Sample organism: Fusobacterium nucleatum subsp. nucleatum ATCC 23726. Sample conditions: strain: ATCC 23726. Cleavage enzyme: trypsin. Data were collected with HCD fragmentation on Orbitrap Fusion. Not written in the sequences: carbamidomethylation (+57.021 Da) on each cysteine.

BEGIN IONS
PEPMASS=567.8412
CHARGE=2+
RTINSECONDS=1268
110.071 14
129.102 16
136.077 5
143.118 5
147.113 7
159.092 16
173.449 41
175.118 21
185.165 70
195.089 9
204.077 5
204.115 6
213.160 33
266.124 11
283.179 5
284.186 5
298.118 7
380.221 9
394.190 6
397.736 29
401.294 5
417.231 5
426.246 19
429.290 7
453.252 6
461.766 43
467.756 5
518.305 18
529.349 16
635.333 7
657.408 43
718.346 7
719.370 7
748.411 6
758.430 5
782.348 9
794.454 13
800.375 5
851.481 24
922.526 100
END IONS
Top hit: VIAGHQQLLR
Reliability: 0.99
Not ruled out: none found
Modifications: none | Formula: C50H87N17O13 | Bonds covered: 8 of 9 | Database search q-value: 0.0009 | Protein match: Bifunctional protein RfaE, domain I (rfaE, D5RFR1) | Residues: 110-119 | Taxon: Fusobacterium nucleatum | Residues whose order the peaks leave open: none
Peaks accounted for: {"y1": 175.12, "y3": 401.29, "y4": 529.35, "y5": 657.41, "y6": 794.45, "y6(2+)": 397.74, "y7": 851.48, "y7(2+)": 426.25, "y8": 922.53, "y8(2+)": 461.77, "y9(2+)": 518.31, "b2": 213.16, "y8-NH3(2+)": 453.25, "a2": 185.17, "int(GH)": 195.09, "int(HQ)": 266.12, "immonium H": 110.07}